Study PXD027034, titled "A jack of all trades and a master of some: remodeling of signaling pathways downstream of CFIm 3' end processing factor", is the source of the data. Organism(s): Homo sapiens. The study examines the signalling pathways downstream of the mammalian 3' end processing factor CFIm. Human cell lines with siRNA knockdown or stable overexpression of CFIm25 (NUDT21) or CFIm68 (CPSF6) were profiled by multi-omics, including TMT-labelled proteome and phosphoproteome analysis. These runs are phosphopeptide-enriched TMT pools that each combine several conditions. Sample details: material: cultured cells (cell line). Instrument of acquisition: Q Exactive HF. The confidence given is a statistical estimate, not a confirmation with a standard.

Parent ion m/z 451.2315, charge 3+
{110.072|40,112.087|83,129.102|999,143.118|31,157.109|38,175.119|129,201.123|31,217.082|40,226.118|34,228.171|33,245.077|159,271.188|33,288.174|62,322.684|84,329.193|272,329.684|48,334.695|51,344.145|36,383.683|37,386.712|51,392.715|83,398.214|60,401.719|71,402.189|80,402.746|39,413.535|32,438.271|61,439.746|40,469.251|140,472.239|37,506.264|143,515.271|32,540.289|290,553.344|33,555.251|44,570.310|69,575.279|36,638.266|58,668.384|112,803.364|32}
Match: none found
Measured neutral mass: 1350.673 Da